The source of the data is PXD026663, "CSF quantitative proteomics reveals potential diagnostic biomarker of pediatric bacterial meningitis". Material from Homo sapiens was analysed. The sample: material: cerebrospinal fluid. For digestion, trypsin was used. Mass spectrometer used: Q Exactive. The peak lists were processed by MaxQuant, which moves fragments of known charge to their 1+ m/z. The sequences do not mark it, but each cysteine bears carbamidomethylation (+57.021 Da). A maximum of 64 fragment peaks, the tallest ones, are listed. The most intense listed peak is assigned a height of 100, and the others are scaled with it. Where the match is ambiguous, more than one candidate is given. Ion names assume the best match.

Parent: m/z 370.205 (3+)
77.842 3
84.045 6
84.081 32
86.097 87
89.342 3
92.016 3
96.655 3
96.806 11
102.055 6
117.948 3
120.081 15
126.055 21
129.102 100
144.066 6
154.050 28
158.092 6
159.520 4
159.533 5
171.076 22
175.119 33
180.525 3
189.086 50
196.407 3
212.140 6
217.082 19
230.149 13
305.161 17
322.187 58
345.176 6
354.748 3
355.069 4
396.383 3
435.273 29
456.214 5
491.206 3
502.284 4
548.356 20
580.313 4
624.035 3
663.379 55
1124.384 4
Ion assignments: 84.045 imm E-H2O, 84.081 imm K-NH3, 86.097 imm L/I, 102.055 imm E, 120.081 imm F, 158.092 y1-NH3, 175.119 y1, 189.086 a2, 212.140 int. TK-H2O, 217.082 b2, 230.149 int. TK, 305.161 y2-NH3, 322.187 y2, 345.176 int. TKD, 435.273 y3, 502.284 y8-H2O²⁺, 548.356 y4, 663.379 y5
Likeliest peptide: SETKDLLFR (confidence 99%)
Monoisotopic mass: 1107.5924 Da | Share of listed intensity explained: 65% | Bonds covered: 6 of 8 | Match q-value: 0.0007 | Organism: Homo sapiens